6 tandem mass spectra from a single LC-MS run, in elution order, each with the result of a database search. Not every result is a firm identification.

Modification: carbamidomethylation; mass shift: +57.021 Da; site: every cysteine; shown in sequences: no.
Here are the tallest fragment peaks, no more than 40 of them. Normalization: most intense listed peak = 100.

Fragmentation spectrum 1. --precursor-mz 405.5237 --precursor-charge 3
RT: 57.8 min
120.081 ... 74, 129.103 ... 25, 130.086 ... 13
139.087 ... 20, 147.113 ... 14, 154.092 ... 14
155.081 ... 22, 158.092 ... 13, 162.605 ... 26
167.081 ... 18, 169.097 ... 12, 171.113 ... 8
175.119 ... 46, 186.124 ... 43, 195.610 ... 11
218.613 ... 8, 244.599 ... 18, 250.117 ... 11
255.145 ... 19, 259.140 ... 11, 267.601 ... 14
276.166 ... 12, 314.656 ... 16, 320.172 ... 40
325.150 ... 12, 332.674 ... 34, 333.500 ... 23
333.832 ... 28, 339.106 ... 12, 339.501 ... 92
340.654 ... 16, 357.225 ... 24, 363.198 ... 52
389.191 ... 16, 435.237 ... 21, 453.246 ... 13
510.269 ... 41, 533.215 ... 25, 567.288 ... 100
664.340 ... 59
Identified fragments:
| m/z | ion |
|---|---|
| 175.119 | y_1 +R |
| 276.166 | y_2 +T |
| 363.198 | y_3 +S |
| 510.269 | y_4 +F |
| 567.288 | y_5 +G |
| 664.340 | y_6 +P |
| 332.674 | y_6²⁺ |
| 186.124 | b_2 +KG |
| 158.092 | y_1-NH3 |
| 259.140 | y_2-NH3 |
| 169.097 | b_2-NH3 |
| 255.145 | b_3-H3PO4 |
| 453.246 | b_5-H3PO4 |
| 533.215 | b_5-H2O |
| 267.601 | b_5-NH3²⁺ |
| 155.081 | internal-PG |
| 120.081 | imm F |
Top hit: KGS(+79.97)PTPGFSTR
Confidence: 90%
Other candidates: KGSPT(+79.97)PGFSTR (confidence 5%)

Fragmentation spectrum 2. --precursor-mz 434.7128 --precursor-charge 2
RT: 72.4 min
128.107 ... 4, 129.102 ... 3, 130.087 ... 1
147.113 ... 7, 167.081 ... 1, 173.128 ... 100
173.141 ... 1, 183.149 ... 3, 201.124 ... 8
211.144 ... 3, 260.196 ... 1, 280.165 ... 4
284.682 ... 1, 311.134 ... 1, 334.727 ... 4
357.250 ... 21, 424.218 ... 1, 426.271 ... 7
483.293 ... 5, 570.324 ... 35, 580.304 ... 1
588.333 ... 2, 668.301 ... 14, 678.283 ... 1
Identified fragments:
| m/z | ion |
|---|---|
| 147.113 | y_1 +K |
| 260.196 | y_2 +L |
| 357.250 | y_3 +P |
| 668.301 | y_6 +SGS(+79.97) |
| 201.124 | b_2 +SL |
| 129.102 | y_1-H2O |
| 130.087 | y_1-NH3 |
| 426.271 | y_4-H3PO4 |
| 483.293 | y_5-H3PO4 |
| 570.324 | y_6-H3PO4 |
| 173.128 | a_2 |
| 183.149 | internal-PL-CO |
| 211.144 | internal-PL |
Top hit: SLSGS(+79.97)PLK
Confidence: 95%
Other candidates: none in contention

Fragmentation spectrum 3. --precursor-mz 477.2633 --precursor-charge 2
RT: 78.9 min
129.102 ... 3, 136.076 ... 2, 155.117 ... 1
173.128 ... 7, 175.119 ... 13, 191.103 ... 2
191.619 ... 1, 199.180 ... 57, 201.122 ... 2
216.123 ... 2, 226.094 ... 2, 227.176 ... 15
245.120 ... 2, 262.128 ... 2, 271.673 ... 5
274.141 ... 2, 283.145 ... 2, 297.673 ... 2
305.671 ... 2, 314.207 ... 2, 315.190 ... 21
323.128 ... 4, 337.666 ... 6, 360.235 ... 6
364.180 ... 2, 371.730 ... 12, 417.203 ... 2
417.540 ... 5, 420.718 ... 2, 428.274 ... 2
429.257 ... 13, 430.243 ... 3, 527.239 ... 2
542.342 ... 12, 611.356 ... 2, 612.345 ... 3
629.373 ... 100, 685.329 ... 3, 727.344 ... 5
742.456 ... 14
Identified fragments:
| m/z | ion |
|---|---|
| 175.119 | y_1 +R |
| 360.235 | y_3 +GK |
| 527.239 | y_4 +S(+79.97) |
| 727.344 | y_6 +SI |
| 364.180 | y_6²⁺ |
| 420.718 | y_7²⁺ +L |
| 227.176 | b_2 +LL |
| 314.207 | b_3 +S |
| 429.257 | y_4-H3PO4 |
| 542.342 | y_5-H3PO4 |
| 271.673 | y_5-H3PO4²⁺ |
| 629.373 | y_6-H3PO4 |
| 315.190 | y_6-H3PO4²⁺ |
| 742.456 | y_7-H3PO4 |
| 371.730 | y_7-H3PO4²⁺ |
| 199.180 | a_2 |
| 428.274 | parent-H3PO4²⁺ |
| 173.128 | internal-LS-CO |
| 201.122 | internal-LS |
Top hit: LLSIS(+79.97)GKR
Confidence: 99%
Other candidates: none in contention

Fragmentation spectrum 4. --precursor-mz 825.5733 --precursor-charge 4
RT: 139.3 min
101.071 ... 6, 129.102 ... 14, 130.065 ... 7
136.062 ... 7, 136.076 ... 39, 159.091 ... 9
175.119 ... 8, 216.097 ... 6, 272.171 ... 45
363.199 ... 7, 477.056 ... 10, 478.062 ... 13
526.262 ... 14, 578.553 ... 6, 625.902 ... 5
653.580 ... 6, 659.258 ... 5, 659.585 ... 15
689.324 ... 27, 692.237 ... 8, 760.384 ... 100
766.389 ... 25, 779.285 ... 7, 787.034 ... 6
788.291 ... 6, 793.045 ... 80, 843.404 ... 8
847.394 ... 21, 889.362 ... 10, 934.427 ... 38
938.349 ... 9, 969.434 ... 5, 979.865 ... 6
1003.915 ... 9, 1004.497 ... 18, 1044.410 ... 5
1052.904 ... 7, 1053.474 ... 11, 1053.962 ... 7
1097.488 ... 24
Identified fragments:
| m/z | ion |
|---|---|
| 175.119 | y_1 +R |
| 363.199 | y_3 +TS |
| 526.262 | y_4 +Y |
| 689.324 | y_5 +Y |
| 847.394 | y_7 +SA |
| 934.427 | y_8 +S |
| 1097.488 | y_9 +Y |
| 788.291 | b_13-H3PO4²⁺ |
| 938.349 | b_15-H3PO4²⁺ |
| 1052.904 | b_17-H3PO4²⁺ |
| 101.071 | imm Q |
| 136.076 | imm Y |
| 159.091 | imm W |
Top hit: S(+79.97)RS(+79.97)HSDNDRPNCSWNTQYSSAYYTSR
Confidence: 20%
Other candidates: S(+79.97)RSHS(+79.97)DNDRPNCSWNTQYSSAYYTSR (confidence 15%); SRS(+79.97)HS(+79.97)DNDRPNCSWNTQYSSAYYTSR (confidence 15%); SRS(+79.97)HSDNDRPNCS(+79.97)WNTQYSSAYYTSR (confidence 15%)

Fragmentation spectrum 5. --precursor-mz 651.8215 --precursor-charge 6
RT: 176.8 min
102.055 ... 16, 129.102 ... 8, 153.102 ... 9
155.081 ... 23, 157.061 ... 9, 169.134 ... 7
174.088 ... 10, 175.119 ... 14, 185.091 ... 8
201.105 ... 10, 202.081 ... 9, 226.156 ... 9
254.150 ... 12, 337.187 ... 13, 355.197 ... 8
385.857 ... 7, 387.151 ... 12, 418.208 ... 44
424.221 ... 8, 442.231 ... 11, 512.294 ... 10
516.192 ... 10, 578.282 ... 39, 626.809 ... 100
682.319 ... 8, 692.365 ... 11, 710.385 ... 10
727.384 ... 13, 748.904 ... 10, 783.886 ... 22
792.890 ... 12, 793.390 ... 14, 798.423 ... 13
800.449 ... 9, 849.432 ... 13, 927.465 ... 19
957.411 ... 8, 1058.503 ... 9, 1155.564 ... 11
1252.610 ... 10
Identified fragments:
| m/z | ion |
|---|---|
| 175.119 | y_1 +R |
| 512.294 | y_4 +SHL |
| 727.384 | y_6 +SQ |
| 798.423 | y_7 +A |
| 927.465 | y_8 +E |
| 1058.503 | y_9 +M |
| 1155.564 | y_10 +P |
| 578.282 | y_10²⁺ |
| 385.857 | y_10³⁺ |
| 1252.610 | y_11 +P |
| 626.809 | y_11²⁺ |
| 418.208 | y_11³⁺ |
| 202.081 | b_2 +NS |
| 792.890 | b_14²⁺ |
| 849.432 | b_15²⁺ +I |
| 682.319 | y_12-H2O²⁺ |
| 710.385 | b_7-H3PO4 |
| 783.886 | b_14-H2O²⁺ |
| 800.449 | b_15-H3PO4²⁺ |
| 174.088 | a_2 |
| 155.081 | internal-PG |
| 185.091 | internal-SP |
| 254.150 | internal-PGV |
| 355.197 | internal-PGVT |
| 387.151 | internal-PSSD |
| 442.231 | internal-PGVTS |
| 516.192 | internal-PSSDE |
| 102.055 | imm E |
| 793.390 | b_14²⁺+i |
Top hit: NSPVTKT(+79.97)PPRDLPTIPGVTSPSSDEPPMEASQSHLR
Confidence: 55%
Other candidates: NSPVT(+79.97)KTPPRDLPTIPGVTSPSSDEPPMEASQSHLR (confidence 15%); NS(+79.97)PVTKTPPRDLPTIPGVTSPSSDEPPMEASQSHLR (confidence 10%); NSPVTKTPPRDLPT(+79.97)IPGVTSPSSDEPPMEASQSHLR (confidence 5%)

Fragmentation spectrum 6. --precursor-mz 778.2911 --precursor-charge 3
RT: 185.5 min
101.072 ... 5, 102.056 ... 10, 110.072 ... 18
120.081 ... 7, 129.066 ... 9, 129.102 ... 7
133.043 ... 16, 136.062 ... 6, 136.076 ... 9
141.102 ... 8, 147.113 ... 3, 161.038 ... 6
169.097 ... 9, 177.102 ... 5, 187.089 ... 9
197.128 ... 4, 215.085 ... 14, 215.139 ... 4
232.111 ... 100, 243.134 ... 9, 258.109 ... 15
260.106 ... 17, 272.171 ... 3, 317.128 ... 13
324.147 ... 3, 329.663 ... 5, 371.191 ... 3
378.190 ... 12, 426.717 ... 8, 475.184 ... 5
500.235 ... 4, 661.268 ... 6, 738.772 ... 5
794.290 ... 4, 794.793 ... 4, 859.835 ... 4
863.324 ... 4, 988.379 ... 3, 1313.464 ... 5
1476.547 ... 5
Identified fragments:
| m/z | ion |
|---|---|
| 661.268 | y_5 |
| 863.324 | y_7 +SD |
| 260.106 | b_2 +CV |
| 317.128 | b_3 +G |
| 1313.464 | y_11-H3PO4 |
| 1476.547 | y_12-H3PO4 |
| 738.772 | y_12-H3PO4²⁺ |
| 859.835 | y_14-H3PO4²⁺ |
| 988.379 | y_17-H3PO4²⁺ |
| 133.043 | a_1 |
| 232.111 | a_2 |
| 101.072 | internal-GA-CO |
| 129.066 | internal-GA |
| 215.139 | internal-EL-CO |
| 243.134 | internal-EL |
| 258.109 | internal-GAE |
| 324.147 | internal-WH |
| 371.191 | internal-GAEL |
| 102.056 | imm E |
| 110.072 | imm H |
| 120.081 | imm F |
| 136.076 | imm Y |
Top hit: CVGAELEYDS(+79.97)EHSDWHGFD
Confidence: 80%
Other candidates: CVGAELEYDSEHS(+79.97)DWHGFD (confidence 5%)

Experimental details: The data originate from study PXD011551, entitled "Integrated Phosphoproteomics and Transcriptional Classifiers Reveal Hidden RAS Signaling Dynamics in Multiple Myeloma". Material from Homo sapiens was analysed. Sample conditions: health: multiple myeloma; strain: AMO-1; extract: phosphopeptide enrichment (Fe3+-IMAC). Proteins were digested with trypsin. MS instrument: Q Exactive Plus | fragmentation: HCD.